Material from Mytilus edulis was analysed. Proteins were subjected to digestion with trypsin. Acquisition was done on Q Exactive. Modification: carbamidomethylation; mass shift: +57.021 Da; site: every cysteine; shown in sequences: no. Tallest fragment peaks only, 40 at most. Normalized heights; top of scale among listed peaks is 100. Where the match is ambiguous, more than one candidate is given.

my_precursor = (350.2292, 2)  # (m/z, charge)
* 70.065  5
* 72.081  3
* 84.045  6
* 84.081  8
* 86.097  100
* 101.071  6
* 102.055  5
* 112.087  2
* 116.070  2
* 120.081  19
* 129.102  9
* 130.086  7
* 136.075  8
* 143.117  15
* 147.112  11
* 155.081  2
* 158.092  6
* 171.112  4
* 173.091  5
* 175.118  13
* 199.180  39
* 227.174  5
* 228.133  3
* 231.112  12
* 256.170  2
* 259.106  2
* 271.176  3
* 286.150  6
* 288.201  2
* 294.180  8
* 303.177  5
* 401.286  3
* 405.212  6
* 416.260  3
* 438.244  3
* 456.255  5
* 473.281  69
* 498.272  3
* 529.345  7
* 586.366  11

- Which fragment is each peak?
  - 175.118: y1
- 303.177: y3
- 416.260: y4
- 473.281: y5
- 586.366: y6
- 227.174: b2
- 158.092: y1-NH3
- 286.150: y3-NH3
- 456.255: y5-NH3
- 199.180: a2
- 143.117: int IG-CO
- 171.112: int IG
- 228.133: int GLG
- 86.097: immonium L/I
- 112.087: immonium R-NH3

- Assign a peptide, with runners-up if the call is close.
  LIGLGAR (confident, 99%)